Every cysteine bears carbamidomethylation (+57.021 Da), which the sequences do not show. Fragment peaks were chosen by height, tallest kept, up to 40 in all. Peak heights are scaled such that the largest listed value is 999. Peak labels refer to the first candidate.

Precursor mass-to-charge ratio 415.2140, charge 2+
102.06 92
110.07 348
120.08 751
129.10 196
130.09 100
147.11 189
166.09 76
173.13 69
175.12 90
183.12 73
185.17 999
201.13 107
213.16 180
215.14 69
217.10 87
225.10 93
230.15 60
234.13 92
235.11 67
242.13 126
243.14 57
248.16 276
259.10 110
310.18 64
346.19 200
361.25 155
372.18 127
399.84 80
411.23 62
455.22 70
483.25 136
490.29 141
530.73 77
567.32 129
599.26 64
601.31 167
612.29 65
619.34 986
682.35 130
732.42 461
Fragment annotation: 147.11 = y1 | 310.18 = y2 | 411.23 = y3 | 567.32 = y5 | 682.35 = y6 | 129.10 = y1-H2O | 130.09 = y1-NH3 | 235.11 = a2 | 120.08 = F immonium
Sequence: FDGVTYK (prob. 0.99)
Mods: none
Molecular formula: C39H56N8O12
Calculated monoisotopic mass: 828.4018 Da
Precursor error: +14.1 ppm
Matched intensity: 23%
Cleavages seen: 5 of 6
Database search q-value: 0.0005
Stretches of unproven order: G3-V4

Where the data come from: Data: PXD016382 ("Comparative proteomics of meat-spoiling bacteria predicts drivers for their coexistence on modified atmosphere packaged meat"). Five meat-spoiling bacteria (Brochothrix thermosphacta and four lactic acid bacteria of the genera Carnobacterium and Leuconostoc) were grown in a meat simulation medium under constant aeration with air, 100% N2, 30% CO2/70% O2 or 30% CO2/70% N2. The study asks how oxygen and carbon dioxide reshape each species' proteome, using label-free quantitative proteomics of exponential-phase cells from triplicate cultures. Experimental condition: material: bacterial cells; medium: meat simulation medium; time: exponential growth phase. Proteolytic enzyme: trypsin. Peptides were fragmented with HCD and the spectra were recorded on Q Exactive HF-X.